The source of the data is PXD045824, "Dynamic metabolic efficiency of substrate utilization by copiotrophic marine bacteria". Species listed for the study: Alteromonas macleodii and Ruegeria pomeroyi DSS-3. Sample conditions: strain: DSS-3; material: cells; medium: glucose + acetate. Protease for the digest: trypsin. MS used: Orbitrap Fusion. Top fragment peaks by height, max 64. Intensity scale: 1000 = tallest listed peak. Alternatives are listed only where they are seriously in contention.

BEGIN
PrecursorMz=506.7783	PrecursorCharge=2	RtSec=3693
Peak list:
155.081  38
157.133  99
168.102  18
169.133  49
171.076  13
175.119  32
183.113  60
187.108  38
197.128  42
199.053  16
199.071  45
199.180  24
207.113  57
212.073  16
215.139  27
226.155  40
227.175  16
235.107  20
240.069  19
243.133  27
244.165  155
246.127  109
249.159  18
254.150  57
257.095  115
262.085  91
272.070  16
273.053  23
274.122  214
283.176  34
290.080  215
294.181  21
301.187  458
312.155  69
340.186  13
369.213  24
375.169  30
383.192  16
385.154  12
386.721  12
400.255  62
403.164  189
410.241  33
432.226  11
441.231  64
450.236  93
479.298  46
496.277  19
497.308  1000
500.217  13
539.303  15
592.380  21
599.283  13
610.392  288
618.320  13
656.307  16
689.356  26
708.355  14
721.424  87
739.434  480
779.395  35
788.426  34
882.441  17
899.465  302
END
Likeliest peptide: LC[Carbamidomethyl]EIPVGPK, 0.99
Mods: carbamidomethylation on C2; Chemical formula: C45H77N11O13S; Error: -0.3 ppm; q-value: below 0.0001; Source protein: Valine--tRNA ligase (valS, Q5LP30); Position in protein: 278-286; Taxon: Ruegeria pomeroyi; Neutral mass: 1011.542 Da
Identified fragments:
y5: 497.308
y7: 739.434
y3: 301.187
y8: 899.465
y6: 610.392
internal C[Carbamidomethyl]E: 290.080
b2: 274.122
b3: 403.164
y2: 244.165
a2: 246.127
y8(2+): 450.236
internal C[Carbamidomethyl]E-CO: 262.085
y7-H2O: 721.424
y8-H2O(2+): 441.231
y4: 400.255
internal PVG: 254.150
internal PV-CO: 169.133
internal PV: 197.128
y2-H2O: 226.155
internal GP: 155.081
y3-H2O: 283.176
a3: 375.169
internal EI: 243.133
internal EI-CO: 215.139
y5(2+): 249.159
y8-NH3: 882.441
internal C[Carbamidomethyl]E-H2O: 272.070
internal C[Carbamidomethyl]EIP: 500.217
internal EIP: 340.186
b3-H2O: 385.154